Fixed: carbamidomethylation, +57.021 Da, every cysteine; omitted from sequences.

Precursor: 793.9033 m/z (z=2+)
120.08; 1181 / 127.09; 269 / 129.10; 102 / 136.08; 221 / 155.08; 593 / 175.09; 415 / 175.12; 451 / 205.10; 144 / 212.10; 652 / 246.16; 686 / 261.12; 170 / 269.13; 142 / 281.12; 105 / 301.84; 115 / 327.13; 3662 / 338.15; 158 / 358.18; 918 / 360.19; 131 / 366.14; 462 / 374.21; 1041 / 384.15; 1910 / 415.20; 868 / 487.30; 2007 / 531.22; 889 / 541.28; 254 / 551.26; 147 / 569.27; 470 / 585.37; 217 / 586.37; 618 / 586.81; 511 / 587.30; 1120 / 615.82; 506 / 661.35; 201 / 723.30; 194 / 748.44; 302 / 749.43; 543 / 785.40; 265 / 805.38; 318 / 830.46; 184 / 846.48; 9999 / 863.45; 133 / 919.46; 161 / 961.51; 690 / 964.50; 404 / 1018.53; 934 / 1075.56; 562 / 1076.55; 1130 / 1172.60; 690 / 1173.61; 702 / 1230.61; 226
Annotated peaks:
- 175.12: y1
- 246.16: y2
- 374.21: y3
- 487.30: y4
- 586.37: y5
- 749.43: y6
- 846.48: y7
- 961.51: y8
- 1018.53: y9
- 1075.56: y10
- 1172.60: y11
- 586.81: y11²⁺
- 358.18: b3
- 415.20: b4
- 569.27: b6
- 551.26: b6-H2O
- 723.30: b8-H2O
- 541.28: a6
- 127.09: internal-GP-CO
- 155.08: internal-GP
- 205.10: internal-FG
- 212.10: internal-GPG
- 261.12: internal-PY
- 269.13: internal-GPGG
- 327.13: internal-PGGD
- 120.08: Imm-F
- 136.08: Imm-Y
- 1173.61: y11+i
Rank 1: (-17.03)-QVFGPGGDPYVLQAR
Estimated probability: 0.99
Lower-ranked matches: none in contention
Modified residues: cyclisation to pyroglutamate on the N-terminus
Molecular formula: C73H107N19O21
Calculated mass: 1585.7889 Da
Mass error: +2.0 ppm
Bonds covered: 12 of 14
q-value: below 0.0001
Protein: Aldose 1-epimerase (SMACR_06243, A0A8S8ZRD0)
Organism: Sordaria macrospora
Observed mass: 1585.792 Da
Residues the ladder does not order: Q1-F3

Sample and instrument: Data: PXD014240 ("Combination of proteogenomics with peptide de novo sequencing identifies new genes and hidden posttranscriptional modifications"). Taxonomy: Sordaria macrospora. The sample: strain: R19027 (wild type); genotype: wild type; genome: PRJNA391581; material: mycelium; time: 7 days; medium: BMM liquid medium; method: trypsin digestion, pH 8. The enzyme used for digestion was trypsin.